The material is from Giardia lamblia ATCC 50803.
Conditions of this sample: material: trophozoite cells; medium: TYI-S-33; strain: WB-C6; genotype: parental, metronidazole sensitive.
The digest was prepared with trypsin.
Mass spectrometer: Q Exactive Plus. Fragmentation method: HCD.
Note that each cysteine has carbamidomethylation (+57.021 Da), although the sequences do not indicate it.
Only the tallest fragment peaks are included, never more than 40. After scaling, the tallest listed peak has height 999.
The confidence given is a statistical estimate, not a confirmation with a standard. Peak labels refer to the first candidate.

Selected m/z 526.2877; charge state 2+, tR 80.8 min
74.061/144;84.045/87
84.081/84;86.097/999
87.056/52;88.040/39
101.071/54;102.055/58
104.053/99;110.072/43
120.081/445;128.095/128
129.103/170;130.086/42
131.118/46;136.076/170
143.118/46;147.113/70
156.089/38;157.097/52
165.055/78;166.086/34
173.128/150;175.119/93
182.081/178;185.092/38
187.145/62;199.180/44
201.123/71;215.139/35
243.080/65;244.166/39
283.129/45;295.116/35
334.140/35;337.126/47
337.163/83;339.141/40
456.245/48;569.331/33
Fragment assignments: imm(L/I) 86.097; y1 182.081; imm(Y) 136.076; imm(T) 74.061; a2 157.097; b5 456.245; y2 283.129; b2 185.092; b6 569.331
Rank 1: SPTGIILSTY
How sure: likely, 80%
Lower-ranked matches: none